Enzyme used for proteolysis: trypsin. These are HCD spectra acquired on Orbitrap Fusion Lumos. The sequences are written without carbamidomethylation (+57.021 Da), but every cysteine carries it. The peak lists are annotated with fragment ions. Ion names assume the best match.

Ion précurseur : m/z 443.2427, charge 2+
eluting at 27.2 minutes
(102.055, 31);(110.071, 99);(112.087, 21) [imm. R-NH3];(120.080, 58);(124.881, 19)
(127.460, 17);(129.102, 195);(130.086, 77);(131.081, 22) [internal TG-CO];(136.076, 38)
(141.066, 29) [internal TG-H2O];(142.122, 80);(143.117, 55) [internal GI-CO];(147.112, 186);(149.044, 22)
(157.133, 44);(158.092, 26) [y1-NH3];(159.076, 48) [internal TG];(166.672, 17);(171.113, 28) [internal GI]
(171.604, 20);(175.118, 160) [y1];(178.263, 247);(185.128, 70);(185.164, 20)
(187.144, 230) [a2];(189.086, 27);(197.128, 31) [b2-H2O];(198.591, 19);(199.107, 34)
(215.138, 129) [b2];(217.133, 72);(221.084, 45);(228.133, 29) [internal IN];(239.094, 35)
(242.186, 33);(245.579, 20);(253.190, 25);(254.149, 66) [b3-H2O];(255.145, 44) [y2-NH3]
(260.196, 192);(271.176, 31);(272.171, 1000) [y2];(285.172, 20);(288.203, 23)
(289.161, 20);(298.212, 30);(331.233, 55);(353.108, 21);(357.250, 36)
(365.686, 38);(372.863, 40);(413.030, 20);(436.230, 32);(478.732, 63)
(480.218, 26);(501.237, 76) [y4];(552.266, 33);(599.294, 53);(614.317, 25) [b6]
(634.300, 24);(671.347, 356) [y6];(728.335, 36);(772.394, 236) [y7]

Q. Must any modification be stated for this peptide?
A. Nope.

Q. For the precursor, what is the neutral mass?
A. Result 884.471 Da; calc: (m/z − 1.00728) × 2.

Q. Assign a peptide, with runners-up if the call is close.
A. ITGINDPR (prob. 98%)

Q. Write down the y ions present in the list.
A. y1, y2, y4, y6 and y7.

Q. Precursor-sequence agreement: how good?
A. We calculate m/z 443.2431, so the error is -0.8 ppm.

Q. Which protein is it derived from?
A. Glutamate receptor (GRIN1, A0A096NWP3, Papio anubis), residues 685 to 692.